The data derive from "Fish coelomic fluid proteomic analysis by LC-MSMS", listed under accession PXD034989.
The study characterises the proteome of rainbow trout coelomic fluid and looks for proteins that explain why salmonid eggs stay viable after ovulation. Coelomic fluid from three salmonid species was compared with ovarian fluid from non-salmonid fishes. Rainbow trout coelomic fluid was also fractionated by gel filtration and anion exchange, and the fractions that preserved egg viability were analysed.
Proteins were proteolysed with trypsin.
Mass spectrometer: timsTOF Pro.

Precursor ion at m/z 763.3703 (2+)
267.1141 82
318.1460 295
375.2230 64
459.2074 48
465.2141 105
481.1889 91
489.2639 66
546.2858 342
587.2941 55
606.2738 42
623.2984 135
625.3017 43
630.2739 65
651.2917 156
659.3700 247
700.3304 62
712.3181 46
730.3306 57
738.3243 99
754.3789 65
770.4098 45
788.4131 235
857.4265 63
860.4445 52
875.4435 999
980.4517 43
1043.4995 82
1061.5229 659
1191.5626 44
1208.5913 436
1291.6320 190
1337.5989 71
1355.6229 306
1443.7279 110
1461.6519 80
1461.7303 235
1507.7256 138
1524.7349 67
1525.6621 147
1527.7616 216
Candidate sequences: {"GIM(+15.99)FWSEIGNEVK": "99%"}
Mods: oxidation on M3; Calculated monoisotopic mass: 1524.7283 Da; Share of listed intensity explained: 73%; Backbone bonds with an ion: 9 of 12; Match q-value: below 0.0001; Measured neutral mass: 1524.726 Da
Matched peaks:
mz,ion
375.22,y3
489.26,y4
546.29,y5
659.37,y6
788.41,y7
875.44,y8
1061.52,y9
1208.59,y10
1355.62,y11
318.15,b3
465.21,b4
651.29,b5
738.32,b6
980.45,b8
857.43,y8-H2O
1191.56,y10-NH3
1291.63,y11-CH4SO
587.29,b5-CH4SO
623.30,a5
481.19,internal-M(+15.99)FW